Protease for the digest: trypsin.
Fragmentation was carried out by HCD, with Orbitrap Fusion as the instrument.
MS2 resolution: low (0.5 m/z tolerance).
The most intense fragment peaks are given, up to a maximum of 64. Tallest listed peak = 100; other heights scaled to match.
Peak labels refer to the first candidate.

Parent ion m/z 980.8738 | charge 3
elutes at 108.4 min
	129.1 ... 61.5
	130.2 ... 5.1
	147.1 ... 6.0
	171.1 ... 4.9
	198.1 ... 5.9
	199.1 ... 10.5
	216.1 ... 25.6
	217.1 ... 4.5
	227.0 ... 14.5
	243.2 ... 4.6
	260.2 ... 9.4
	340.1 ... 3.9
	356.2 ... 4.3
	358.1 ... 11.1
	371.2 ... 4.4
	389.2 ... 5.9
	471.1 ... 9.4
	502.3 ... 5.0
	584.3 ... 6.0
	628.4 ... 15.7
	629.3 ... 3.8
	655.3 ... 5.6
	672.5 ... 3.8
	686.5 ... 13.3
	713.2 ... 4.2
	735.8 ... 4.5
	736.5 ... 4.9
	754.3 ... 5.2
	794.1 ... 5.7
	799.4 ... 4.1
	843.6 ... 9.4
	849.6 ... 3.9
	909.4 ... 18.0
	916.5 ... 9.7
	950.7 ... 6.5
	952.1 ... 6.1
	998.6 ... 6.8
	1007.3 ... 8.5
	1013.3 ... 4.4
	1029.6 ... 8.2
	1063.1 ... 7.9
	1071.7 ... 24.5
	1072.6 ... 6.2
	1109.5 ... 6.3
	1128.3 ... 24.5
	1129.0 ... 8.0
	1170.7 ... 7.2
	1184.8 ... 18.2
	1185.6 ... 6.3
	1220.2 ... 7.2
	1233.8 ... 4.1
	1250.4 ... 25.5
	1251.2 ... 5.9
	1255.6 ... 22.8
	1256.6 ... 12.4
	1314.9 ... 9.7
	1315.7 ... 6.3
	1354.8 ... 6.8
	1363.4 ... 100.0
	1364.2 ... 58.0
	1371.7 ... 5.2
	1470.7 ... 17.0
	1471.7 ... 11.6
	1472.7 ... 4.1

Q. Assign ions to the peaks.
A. 147.1 y1 +K; 260.2 y2 +I; 389.2 y3 +E; 502.3 y4 +I; 916.5 y8; 1029.6 y9 +I; 1255.6 y11 +PE; 628.4 y11^2; 1354.8 y12 +V; 950.7 y16^2; 1007.3 y17^2 +L; 1071.7 y18^2 +E; 1128.3 y19^2 +I; 1184.8 y20^2 +L; 1250.4 y21^2 +M; 1314.9 y22^2 +E; 1363.4 y23^2 +P; 909.4 y23^3; 216.1 b2 +SK; 686.5 b6; 799.4 b7 +I; 794.1 b13^2; 843.6 b14^2 +V; 1220.2 b21^2; 129.1 y1-18; 243.2 y2-17; 371.2 y3-18; 584.3 y5-17; 198.1 b2-18; 199.1 b2-17; 1256.6 y11 iso1

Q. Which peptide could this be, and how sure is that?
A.
#1 SKPEMLIELFRIEVPEIGEEVIEIK	99%

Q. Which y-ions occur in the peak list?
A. y1, y2, y3, y4, y8, y9, y11, y12, y16, y17, y18, y19, y20, y21, y22 and y23.

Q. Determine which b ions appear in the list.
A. b2, b6, b7, b13, b14 and b21.

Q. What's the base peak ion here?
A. The annotation at m/z 1363.4 is y23^2, which stands for the last 23 residues (PEMLIELFRIEVPEIGEEVIEIK), charge 2+.

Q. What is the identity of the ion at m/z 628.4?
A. m/z: 628.4 | Ion: y11^2 | Description: the last 11 residues (PEIGEEVIEIK), charge 2+